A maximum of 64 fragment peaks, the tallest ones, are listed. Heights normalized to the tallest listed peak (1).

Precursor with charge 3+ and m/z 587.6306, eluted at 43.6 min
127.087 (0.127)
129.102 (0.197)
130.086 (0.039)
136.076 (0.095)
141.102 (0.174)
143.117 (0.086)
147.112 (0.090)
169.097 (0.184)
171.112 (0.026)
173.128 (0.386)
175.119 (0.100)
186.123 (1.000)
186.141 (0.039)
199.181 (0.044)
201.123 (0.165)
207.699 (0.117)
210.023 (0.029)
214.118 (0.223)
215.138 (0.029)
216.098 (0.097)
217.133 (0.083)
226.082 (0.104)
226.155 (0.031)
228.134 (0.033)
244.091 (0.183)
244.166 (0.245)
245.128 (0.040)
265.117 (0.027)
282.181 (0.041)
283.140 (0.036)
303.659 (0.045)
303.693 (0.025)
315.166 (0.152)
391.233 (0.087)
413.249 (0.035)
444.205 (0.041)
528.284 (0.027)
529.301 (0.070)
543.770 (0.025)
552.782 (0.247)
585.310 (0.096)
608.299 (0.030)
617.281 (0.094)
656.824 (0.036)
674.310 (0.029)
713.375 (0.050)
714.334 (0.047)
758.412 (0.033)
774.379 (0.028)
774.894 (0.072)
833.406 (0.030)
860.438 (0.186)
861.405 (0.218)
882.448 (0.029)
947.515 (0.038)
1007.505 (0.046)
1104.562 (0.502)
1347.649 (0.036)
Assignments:
ion	m/z
y1	147.112
y2	244.166
y3	391.233
y5	585.310
y6	713.375
y7	860.438
y8	1007.505
y9	1104.562
y9^2	552.782
y11	1347.649
y13^2	774.379
b2	214.118
b5	528.284
y1-H2O	129.102
y1-NH3	130.086
y2-H2O	226.155
y10-H2O^2	608.299
b3-H2O	283.140
a2	186.123
SI-CO internal	173.128
SI internal	201.123
NE-CO internal	216.098
PF-CO internal	217.133
NE-H2O internal	226.082
IN internal	228.134
NE internal	244.091
PF internal	245.128
SIN internal	315.166
SINE internal	444.205
PFFQGH internal	714.334
Best hit: NVSINEPFFQGHFPK
Match probability: 99%
PTMs: none | Chemical formula: C83H117N21O22 | Matched intensity: 70% | Cleavages seen: 11 of 14 | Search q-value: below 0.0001 | Measured neutral mass: 1759.870 Da

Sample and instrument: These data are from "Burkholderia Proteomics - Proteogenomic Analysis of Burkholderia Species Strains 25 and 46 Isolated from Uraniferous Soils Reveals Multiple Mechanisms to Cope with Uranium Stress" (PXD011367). Sample: Burkholderia sp. H5.7(2011). The sample: strain: SRS-46; genome: SAMN08567954; material: cells; treatment: uranyl nitrate; dose: 1000 µM uranium; time: 1 day; medium: 4 M medium with 0.04% yeast extract. Proteins were subjected to digestion with trypsin. Measured on Q Exactive.